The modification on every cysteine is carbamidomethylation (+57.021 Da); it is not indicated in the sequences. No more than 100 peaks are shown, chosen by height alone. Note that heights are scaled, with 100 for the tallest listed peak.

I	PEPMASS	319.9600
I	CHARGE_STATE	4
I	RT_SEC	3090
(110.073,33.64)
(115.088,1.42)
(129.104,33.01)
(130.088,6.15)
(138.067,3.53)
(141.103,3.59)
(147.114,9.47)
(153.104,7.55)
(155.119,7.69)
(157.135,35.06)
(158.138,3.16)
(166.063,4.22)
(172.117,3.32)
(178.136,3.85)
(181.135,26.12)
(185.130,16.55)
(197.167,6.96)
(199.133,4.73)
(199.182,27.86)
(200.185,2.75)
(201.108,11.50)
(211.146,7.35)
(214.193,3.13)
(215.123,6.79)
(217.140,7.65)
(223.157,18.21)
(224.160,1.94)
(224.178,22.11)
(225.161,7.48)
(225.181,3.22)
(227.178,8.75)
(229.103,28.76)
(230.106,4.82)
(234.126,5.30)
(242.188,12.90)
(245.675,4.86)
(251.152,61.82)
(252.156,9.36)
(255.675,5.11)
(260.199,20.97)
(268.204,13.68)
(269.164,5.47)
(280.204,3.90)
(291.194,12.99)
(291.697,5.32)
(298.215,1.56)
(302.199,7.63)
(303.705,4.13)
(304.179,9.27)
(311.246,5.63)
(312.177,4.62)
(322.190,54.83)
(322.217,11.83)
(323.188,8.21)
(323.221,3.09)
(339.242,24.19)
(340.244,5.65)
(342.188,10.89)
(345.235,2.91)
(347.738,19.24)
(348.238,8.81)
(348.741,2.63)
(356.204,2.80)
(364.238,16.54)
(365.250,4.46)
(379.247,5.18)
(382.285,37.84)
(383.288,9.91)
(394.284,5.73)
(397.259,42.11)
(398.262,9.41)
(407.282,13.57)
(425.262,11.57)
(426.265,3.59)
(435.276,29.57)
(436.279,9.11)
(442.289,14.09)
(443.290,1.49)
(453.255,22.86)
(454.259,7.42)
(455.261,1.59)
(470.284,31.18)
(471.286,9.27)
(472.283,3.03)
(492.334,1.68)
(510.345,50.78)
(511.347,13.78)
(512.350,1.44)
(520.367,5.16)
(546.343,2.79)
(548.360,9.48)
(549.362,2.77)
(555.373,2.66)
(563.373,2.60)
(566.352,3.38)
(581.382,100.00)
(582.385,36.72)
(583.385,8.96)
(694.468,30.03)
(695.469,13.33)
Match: KLPMILALHLK
Estimated probability: 99%
Lower-ranked matches: none
Formula: C61H109N15O12S | Error: +0.6 ppm | Explained intensity: 79% | Residues whose order the peaks leave open: K1-L2
Fragment annotation: 147.114 y1, 260.199 y2, 397.259 y3, 199.133 y3++, 510.345 y4, 255.675 y4++, 581.382 y5, 291.194 y5++, 694.468 y6, 347.738 y6++, 242.188 b2, 339.242 b3, 470.284 b4, 129.104 y1-H2O, 130.088 y1-NH3, 379.247 y3-H2O, 492.334 y4-H2O, 566.352 y10-NH3++, 224.178 b2-H2O, 225.161 b2-NH3, 322.217 b3-NH3, 453.255 b4-NH3, 214.193 a2, 311.246 a3, 442.289 a4, 157.135 internal LA-CO, 185.130 internal LA, 199.182 internal IL-CO, 201.108 internal PM-CO, 211.146 internal LP, 223.157 internal LH-CO, 227.178 internal IL, 229.103 internal PM, 251.152 internal LH, 298.215 internal ILA, 322.190 internal ALH, 342.188 internal LPM, 364.238 internal LHL, 435.276 internal LALH, 110.073 immonium H, 158.138 internal LA-CO M+1, 200.185 internal IL-CO M+1, 224.160 internal LH-CO M+1, 225.181 b2-H2O M+1, 230.106 internal PM M+1, 252.156 internal LH M+1, 291.697 y5++ M+1, 323.221 b3-NH3 M+1, 340.244 b3 M+1, 348.238 y6++ M+1, 348.741 y6++ M+2, 398.262 y3 M+1, 436.279 internal LALH M+1, 443.290 a4 M+1, 454.259 b4-NH3 M+1, 455.261 b4-NH3 M+2, 471.286 b4 M+1, 511.347 y4 M+1, 512.350 y4 M+2, 582.385 y5 M+1, 583.385 y5 M+2, 695.469 y6 M+1

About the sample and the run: This sample is of Homo sapiens origin. Digestion of the proteins employed trypsin. Method used for fragmentation: HCD.